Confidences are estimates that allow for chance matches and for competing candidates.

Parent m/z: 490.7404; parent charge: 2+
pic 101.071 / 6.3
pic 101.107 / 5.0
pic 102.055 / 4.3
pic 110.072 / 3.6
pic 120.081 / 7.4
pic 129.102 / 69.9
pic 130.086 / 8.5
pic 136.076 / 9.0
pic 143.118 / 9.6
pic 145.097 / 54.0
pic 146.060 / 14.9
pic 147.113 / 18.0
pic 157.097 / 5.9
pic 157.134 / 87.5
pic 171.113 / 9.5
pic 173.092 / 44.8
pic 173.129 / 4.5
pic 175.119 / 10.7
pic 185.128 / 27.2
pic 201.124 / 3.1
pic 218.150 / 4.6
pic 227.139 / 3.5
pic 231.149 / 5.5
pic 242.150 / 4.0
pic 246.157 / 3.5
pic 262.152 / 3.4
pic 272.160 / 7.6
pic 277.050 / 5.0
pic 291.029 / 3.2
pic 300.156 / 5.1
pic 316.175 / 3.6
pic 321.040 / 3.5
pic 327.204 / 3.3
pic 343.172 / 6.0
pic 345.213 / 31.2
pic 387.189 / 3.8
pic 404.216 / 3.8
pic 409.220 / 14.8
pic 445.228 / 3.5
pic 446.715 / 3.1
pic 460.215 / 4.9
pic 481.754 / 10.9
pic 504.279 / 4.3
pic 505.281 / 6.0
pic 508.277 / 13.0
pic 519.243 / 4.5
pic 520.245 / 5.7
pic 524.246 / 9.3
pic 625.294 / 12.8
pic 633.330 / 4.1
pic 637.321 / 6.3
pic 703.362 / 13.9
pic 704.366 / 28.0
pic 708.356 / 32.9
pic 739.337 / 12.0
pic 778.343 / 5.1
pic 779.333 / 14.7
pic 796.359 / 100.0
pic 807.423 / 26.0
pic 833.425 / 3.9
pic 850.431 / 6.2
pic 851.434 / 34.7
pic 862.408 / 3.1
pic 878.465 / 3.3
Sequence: ALGNTDYAR (90%)
Modifications: none; Precursor neutral mass: 979.466 Da; Order not fixed by the main ion series: A1-L2
Explained peaks: 136.076 -> imm(Y), 157.134 -> a2, 175.119 -> y1, 185.128 -> b2, 242.150 -> b3, 246.157 -> y2, 409.220 -> y3, 446.715 -> y8-NH3++, 524.246 -> y4, 625.294 -> y5, 739.337 -> y6, 778.343 -> y7-H2O, 779.333 -> y7-NH3, 796.359 -> y7
Further peaks fit a co-eluting peptide: TAVAEYPTK (2+), giving 147.113 -> y1, 173.092 -> b2, 272.160 -> b3, 345.213 -> y3, 508.277 -> y4, 637.321 -> y5, 708.356 -> y6, 807.423 -> y7, 878.465 -> y8

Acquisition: The digestion used trypsin. Instrument used: Orbitrap Exploris 480. Fragmentation used: HCD.